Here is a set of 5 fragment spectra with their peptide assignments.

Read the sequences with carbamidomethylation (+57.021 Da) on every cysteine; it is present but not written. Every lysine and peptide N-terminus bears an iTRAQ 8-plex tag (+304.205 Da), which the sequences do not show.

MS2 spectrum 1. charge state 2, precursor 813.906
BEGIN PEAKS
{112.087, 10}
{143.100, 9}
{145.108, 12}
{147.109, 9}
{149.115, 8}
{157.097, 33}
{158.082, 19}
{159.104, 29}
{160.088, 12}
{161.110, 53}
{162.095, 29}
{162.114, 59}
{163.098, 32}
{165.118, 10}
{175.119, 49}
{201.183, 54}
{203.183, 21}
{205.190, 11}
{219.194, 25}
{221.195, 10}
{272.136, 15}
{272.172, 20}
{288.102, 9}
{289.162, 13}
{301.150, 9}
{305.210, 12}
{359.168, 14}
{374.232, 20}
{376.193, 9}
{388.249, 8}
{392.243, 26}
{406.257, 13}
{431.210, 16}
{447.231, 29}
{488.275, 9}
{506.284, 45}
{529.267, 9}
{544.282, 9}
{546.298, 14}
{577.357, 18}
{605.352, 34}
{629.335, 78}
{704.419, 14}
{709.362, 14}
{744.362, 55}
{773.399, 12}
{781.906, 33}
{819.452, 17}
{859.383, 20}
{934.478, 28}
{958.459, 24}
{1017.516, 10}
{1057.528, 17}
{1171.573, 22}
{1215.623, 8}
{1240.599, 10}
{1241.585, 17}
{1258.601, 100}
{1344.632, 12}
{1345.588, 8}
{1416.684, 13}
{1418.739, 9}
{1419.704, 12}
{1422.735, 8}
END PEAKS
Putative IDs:
* SNVVDDM(ox)VASNR (0.99)
Modifications: oxidation on M7
Matched intensity: 45%
Source protein: inositol-3-phosphate synthase (PHATRDRAFT_45120, B7FWI9)
Taxon: Phaeodactylum tricornutum
Residues whose order the peaks leave open: none
Fragment ions:
BEGIN PEAKS
{112.087, 10} immonium R-NH3
{143.100, 9} n/a
{145.108, 12} n/a
{147.109, 9} n/a
{149.115, 8} n/a
{157.097, 33} n/a
{158.082, 19} n/a
{159.104, 29} n/a
{160.088, 12} n/a
{161.110, 53} n/a
{162.095, 29} n/a
{162.114, 59} n/a
{163.098, 32} n/a
{165.118, 10} n/a
{175.119, 49} y(1)
{201.183, 54} n/a
{203.183, 21} n/a
{205.190, 11} n/a
{219.194, 25} n/a
{221.195, 10} n/a
{272.136, 15} y(2)-NH3
{272.172, 20} n/a
{288.102, 9} n/a
{289.162, 13} y(2)
{301.150, 9} n/a
{305.210, 12} cleaved tag
{359.168, 14} y(3)-NH3
{374.232, 20} n/a
{376.193, 9} y(3)
{388.249, 8} n/a
{392.243, 26} b(1)
{406.257, 13} n/a
{431.210, 16} n/a
{447.231, 29} y(4)
{488.275, 9} b(2)-H2O
{506.284, 45} b(2)
{529.267, 9} y(5)-NH3
{544.282, 9} n/a
{546.298, 14} y(5)
{577.357, 18} a(3)
{605.352, 34} b(3)
{629.335, 78} y(6)-CH4SO
{704.419, 14} b(4)
{709.362, 14} n/a
{744.362, 55} y(7)-CH4SO
{773.399, 12} n/a
{781.906, 33} prec-CH4SO++
{819.452, 17} b(5)
{859.383, 20} y(8)-CH4SO
{934.478, 28} b(6)
{958.459, 24} y(9)-CH4SO
{1017.516, 10} b(7)-CH4SO
{1057.528, 17} y(10)-CH4SO
{1171.573, 22} y(11)-CH4SO
{1215.623, 8} n/a
{1240.599, 10} n/a
{1241.585, 17} n/a
{1258.601, 100} n/a
{1344.632, 12} n/a
{1345.588, 8} n/a
{1416.684, 13} n/a
{1418.739, 9} n/a
{1419.704, 12} n/a
{1422.735, 8} n/a
END PEAKS

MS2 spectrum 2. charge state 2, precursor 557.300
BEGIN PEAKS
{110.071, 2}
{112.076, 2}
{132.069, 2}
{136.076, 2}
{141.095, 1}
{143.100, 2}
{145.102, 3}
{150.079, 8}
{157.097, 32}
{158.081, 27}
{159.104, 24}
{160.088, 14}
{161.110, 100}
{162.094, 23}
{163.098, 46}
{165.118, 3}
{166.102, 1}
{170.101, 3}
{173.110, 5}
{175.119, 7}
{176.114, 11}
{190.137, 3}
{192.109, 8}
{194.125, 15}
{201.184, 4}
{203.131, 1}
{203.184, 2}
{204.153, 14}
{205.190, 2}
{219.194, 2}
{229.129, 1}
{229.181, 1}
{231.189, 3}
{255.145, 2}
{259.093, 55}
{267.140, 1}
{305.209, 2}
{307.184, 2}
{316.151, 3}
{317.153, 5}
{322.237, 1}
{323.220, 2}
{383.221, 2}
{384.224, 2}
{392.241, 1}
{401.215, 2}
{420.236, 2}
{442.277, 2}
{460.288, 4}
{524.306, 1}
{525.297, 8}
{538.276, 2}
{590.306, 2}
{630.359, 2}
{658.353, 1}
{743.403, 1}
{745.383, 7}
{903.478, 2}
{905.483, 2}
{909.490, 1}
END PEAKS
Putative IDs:
* SM(ox)DLTAR (0.90)
Modifications: oxidation on M2
Matched intensity: 5%
Source protein: serine--tRNA ligase (PTTT1_LOCUS16383, A0A8J9TAC3)
Taxon: Phaeodactylum tricornutum
Residues whose order the peaks leave open: M2-D3, L4-A6
Fragment ions:
BEGIN PEAKS
{110.071, 2} n/a
{112.076, 2} n/a
{132.069, 2} n/a
{136.076, 2} n/a
{141.095, 1} n/a
{143.100, 2} n/a
{145.102, 3} n/a
{150.079, 8} n/a
{157.097, 32} n/a
{158.081, 27} n/a
{159.104, 24} n/a
{160.088, 14} n/a
{161.110, 100} n/a
{162.094, 23} n/a
{163.098, 46} n/a
{165.118, 3} n/a
{166.102, 1} n/a
{170.101, 3} n/a
{173.110, 5} n/a
{175.119, 7} y(1)
{176.114, 11} n/a
{190.137, 3} n/a
{192.109, 8} n/a
{194.125, 15} n/a
{201.184, 4} n/a
{203.131, 1} n/a
{203.184, 2} n/a
{204.153, 14} n/a
{205.190, 2} n/a
{219.194, 2} n/a
{229.129, 1} y(2)-NH3
{229.181, 1} n/a
{231.189, 3} n/a
{255.145, 2} n/a
{259.093, 55} n/a
{267.140, 1} n/a
{305.209, 2} n/a
{307.184, 2} n/a
{316.151, 3} n/a
{317.153, 5} n/a
{322.237, 1} n/a
{323.220, 2} n/a
{383.221, 2} n/a
{384.224, 2} n/a
{392.241, 1} b(1)
{401.215, 2} n/a
{420.236, 2} n/a
{442.277, 2} y(4)-H2O
{460.288, 4} y(4)
{524.306, 1} n/a
{525.297, 8} prec-CH4SO++
{538.276, 2} n/a
{590.306, 2} b(3)-CH4SO
{630.359, 2} n/a
{658.353, 1} y(6)-CH4SO
{743.403, 1} n/a
{745.383, 7} n/a
{903.478, 2} n/a
{905.483, 2} n/a
{909.490, 1} n/a
END PEAKS

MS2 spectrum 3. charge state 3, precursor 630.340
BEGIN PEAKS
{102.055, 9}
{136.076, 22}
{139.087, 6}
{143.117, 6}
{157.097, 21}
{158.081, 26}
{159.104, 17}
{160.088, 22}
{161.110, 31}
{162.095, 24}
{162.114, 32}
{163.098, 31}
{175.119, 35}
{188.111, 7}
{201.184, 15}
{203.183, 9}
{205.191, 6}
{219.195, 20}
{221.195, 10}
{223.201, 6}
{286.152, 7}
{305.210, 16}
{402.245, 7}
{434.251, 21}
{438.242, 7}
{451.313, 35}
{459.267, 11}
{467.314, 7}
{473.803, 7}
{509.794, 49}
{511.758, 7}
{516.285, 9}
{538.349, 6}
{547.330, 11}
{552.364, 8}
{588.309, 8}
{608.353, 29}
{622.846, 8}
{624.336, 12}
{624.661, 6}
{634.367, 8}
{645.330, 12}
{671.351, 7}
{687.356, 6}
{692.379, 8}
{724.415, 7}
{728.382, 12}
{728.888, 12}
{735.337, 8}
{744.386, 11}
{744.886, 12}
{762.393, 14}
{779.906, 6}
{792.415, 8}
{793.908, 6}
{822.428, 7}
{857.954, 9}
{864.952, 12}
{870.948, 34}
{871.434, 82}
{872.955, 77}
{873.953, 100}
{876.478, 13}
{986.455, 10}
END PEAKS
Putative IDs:
* EISLRDPEENVGAR (0.99)
Modifications: only the fixed ones
Matched intensity: 34%
Source protein: Uncharacterized protein (PTTT1_LOCUS29182, A0A8J9TF49)
Taxon: Phaeodactylum tricornutum
Residues whose order the peaks leave open: L4-R5, P7-E8
Fragment ions:
BEGIN PEAKS
{102.055, 9} immonium E
{136.076, 22} n/a
{139.087, 6} n/a
{143.117, 6} n/a
{157.097, 21} n/a
{158.081, 26} n/a
{159.104, 17} n/a
{160.088, 22} n/a
{161.110, 31} n/a
{162.095, 24} n/a
{162.114, 32} n/a
{163.098, 31} n/a
{175.119, 35} y(1)
{188.111, 7} n/a
{201.184, 15} n/a
{203.183, 9} n/a
{205.191, 6} n/a
{219.195, 20} n/a
{221.195, 10} n/a
{223.201, 6} n/a
{286.152, 7} y(3)-NH3
{305.210, 16} cleaved tag
{402.245, 7} y(4)
{434.251, 21} b(1)
{438.242, 7} n/a
{451.313, 35} n/a
{459.267, 11} n/a
{467.314, 7} n/a
{473.803, 7} n/a
{509.794, 49} b(6)++
{511.758, 7} n/a
{516.285, 9} y(5)
{538.349, 6} n/a
{547.330, 11} b(2)
{552.364, 8} n/a
{588.309, 8} n/a
{608.353, 29} n/a
{622.846, 8} b(8)++
{624.336, 12} prec-H2O+++
{624.661, 6} prec-NH3+++
{634.367, 8} b(3)
{645.330, 12} y(6)
{671.351, 7} n/a
{687.356, 6} b(9)++
{692.379, 8} n/a
{724.415, 7} n/a
{728.382, 12} y(13)++
{728.888, 12} y(13)++ iso1
{735.337, 8} n/a
{744.386, 11} b(10)++
{744.886, 12} b(10)++ iso1
{762.393, 14} n/a
{779.906, 6} n/a
{792.415, 8} n/a
{793.908, 6} b(11)++
{822.428, 7} b(12)++
{857.954, 9} b(13)++
{864.952, 12} n/a
{870.948, 34} n/a
{871.434, 82} y(8)
{872.955, 77} n/a
{873.953, 100} n/a
{876.478, 13} n/a
{986.455, 10} y(9)
END PEAKS

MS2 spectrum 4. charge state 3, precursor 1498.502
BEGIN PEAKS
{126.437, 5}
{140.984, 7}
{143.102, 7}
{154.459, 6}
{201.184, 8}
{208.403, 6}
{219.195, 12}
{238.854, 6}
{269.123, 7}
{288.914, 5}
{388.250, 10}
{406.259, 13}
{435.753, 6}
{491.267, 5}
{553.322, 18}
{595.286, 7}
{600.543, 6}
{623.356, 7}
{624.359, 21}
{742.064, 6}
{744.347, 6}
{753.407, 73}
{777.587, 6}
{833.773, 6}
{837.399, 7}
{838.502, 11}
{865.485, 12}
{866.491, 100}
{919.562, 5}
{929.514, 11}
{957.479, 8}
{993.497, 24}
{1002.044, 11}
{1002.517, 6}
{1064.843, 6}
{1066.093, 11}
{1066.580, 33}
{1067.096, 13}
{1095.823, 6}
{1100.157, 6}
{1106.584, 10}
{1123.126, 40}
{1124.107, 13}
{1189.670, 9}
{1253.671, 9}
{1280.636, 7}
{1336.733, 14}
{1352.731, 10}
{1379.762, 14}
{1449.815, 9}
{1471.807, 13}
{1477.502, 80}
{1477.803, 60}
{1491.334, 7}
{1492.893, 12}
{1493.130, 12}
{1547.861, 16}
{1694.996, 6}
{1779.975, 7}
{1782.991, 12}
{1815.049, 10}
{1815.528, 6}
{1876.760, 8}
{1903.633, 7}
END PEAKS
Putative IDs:
* TFAEIPNGFAAFKEIPAGGLVQLLFFIGVLESSVM(ox)R (0.90)
Modifications: oxidation on M35
Matched intensity: 38%
Residues whose order the peaks leave open: P6-E14, P16-F26, G28-E31, S32-R36
Fragment ions:
BEGIN PEAKS
{126.437, 5} n/a
{140.984, 7} n/a
{143.102, 7} n/a
{154.459, 6} n/a
{201.184, 8} n/a
{208.403, 6} n/a
{219.195, 12} n/a
{238.854, 6} n/a
{269.123, 7} internal-PNG
{288.914, 5} n/a
{388.250, 10} n/a
{406.259, 13} b(1)
{435.753, 6} n/a
{491.267, 5} n/a
{553.322, 18} b(2)
{595.286, 7} y(5)
{600.543, 6} n/a
{623.356, 7} n/a
{624.359, 21} b(3)
{742.064, 6} n/a
{744.347, 6} n/a
{753.407, 73} b(4)
{777.587, 6} n/a
{833.773, 6} n/a
{837.399, 7} n/a
{838.502, 11} n/a
{865.485, 12} n/a
{866.491, 100} b(5)
{919.562, 5} n/a
{929.514, 11} n/a
{957.479, 8} n/a
{993.497, 24} y(9)
{1002.044, 11} n/a
{1002.517, 6} n/a
{1064.843, 6} n/a
{1066.093, 11} n/a
{1066.580, 33} b(14)++
{1067.096, 13} n/a
{1095.823, 6} n/a
{1100.157, 6} n/a
{1106.584, 10} y(10)
{1123.126, 40} b(15)++
{1124.107, 13} n/a
{1189.670, 9} n/a
{1253.671, 9} n/a
{1280.636, 7} n/a
{1336.733, 14} n/a
{1352.731, 10} n/a
{1379.762, 14} n/a
{1449.815, 9} y(13)-CH4SO
{1471.807, 13} n/a
{1477.502, 80} n/a
{1477.803, 60} n/a
{1491.334, 7} n/a
{1492.893, 12} n/a
{1493.130, 12} n/a
{1547.861, 16} n/a
{1694.996, 6} n/a
{1779.975, 7} n/a
{1782.991, 12} n/a
{1815.049, 10} n/a
{1815.528, 6} n/a
{1876.760, 8} n/a
{1903.633, 7} n/a
END PEAKS

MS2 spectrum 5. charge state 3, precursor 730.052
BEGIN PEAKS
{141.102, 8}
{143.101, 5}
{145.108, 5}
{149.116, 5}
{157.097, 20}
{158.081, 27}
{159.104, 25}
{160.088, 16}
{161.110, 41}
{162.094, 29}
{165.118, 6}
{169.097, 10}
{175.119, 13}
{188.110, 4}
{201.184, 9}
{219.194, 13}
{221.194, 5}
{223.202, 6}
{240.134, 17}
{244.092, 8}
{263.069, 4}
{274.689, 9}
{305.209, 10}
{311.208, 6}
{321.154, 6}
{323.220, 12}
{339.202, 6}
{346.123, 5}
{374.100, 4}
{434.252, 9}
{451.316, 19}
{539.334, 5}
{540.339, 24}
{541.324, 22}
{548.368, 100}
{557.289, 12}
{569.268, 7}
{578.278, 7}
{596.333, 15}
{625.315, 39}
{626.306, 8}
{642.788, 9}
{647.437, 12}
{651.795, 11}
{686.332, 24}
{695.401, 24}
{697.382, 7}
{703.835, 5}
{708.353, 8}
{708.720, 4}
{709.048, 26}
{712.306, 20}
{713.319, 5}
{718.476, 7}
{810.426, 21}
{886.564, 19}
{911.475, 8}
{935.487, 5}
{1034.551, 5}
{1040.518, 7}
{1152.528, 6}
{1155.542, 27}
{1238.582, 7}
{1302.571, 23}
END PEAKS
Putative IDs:
* AGYVDTEDM(ox)PAAVPK (0.99)
Modifications: oxidation on M9
Matched intensity: 38%
Source protein: Uncharacterized protein (PHATRDRAFT_54686, B7G2A6)
Taxon: Phaeodactylum tricornutum
Residues whose order the peaks leave open: A1-Y3, P10-A11
Fragment ions:
BEGIN PEAKS
{141.102, 8} n/a
{143.101, 5} n/a
{145.108, 5} n/a
{149.116, 5} n/a
{157.097, 20} n/a
{158.081, 27} n/a
{159.104, 25} n/a
{160.088, 16} n/a
{161.110, 41} n/a
{162.094, 29} n/a
{165.118, 6} n/a
{169.097, 10} n/a
{175.119, 13} n/a
{188.110, 4} n/a
{201.184, 9} n/a
{219.194, 13} n/a
{221.194, 5} n/a
{223.202, 6} n/a
{240.134, 17} internal-PAA
{244.092, 8} n/a
{263.069, 4} n/a
{274.689, 9} y(2)++
{305.209, 10} cleaved tag
{311.208, 6} n/a
{321.154, 6} n/a
{323.220, 12} n/a
{339.202, 6} internal-PAAV
{346.123, 5} internal-DTE
{374.100, 4} n/a
{434.252, 9} n/a
{451.316, 19} y(1)
{539.334, 5} n/a
{540.339, 24} n/a
{541.324, 22} n/a
{548.368, 100} y(2)
{557.289, 12} n/a
{569.268, 7} n/a
{578.278, 7} n/a
{596.333, 15} b(3)
{625.315, 39} n/a
{626.306, 8} n/a
{642.788, 9} n/a
{647.437, 12} y(3)
{651.795, 11} n/a
{686.332, 24} n/a
{695.401, 24} b(4)
{697.382, 7} n/a
{703.835, 5} n/a
{708.353, 8} n/a
{708.720, 4} prec-CH4SO+++
{709.048, 26} n/a
{712.306, 20} n/a
{713.319, 5} n/a
{718.476, 7} y(4)
{810.426, 21} b(5)
{886.564, 19} y(6)
{911.475, 8} b(6)
{935.487, 5} n/a
{1034.551, 5} n/a
{1040.518, 7} b(7)
{1152.528, 6} n/a
{1155.542, 27} b(8)
{1238.582, 7} b(9)-CH4SO
{1302.571, 23} b(9)
END PEAKS

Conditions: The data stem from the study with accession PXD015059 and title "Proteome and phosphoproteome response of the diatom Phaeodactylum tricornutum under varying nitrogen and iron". Sample: Phaeodactylum tricornutum. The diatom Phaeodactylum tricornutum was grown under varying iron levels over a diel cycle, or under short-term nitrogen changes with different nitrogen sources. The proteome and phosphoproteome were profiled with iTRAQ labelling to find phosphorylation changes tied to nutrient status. The peptides result from digestion with trypsin. Instrument = LTQ Orbitrap Velos.